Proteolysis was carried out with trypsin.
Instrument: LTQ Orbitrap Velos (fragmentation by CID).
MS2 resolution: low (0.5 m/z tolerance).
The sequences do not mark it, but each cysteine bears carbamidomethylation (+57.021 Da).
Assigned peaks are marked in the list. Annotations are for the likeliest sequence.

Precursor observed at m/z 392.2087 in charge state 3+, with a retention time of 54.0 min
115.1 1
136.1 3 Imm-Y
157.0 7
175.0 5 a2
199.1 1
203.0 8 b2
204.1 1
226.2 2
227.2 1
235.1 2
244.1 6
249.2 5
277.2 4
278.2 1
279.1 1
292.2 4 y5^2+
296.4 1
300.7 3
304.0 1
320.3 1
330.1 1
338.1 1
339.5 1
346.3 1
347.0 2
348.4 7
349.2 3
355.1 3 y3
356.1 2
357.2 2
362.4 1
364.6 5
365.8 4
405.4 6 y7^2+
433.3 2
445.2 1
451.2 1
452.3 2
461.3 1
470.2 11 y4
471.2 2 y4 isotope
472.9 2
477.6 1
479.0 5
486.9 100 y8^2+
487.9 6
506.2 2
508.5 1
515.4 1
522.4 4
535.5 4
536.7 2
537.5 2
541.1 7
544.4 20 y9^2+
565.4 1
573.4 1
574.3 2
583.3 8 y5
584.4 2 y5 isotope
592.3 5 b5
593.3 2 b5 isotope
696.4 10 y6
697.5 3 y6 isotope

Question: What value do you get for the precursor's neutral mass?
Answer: Applying (m/z − 1.00728) × 3 yields 1173.604 Da.

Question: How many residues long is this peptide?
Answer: Peptide length = 10 residues.

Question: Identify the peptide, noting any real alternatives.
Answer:
1. SDYILIDAHK, probability 0.99

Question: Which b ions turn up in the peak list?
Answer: b2 and b5.

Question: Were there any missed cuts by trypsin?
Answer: Missed sites: 0.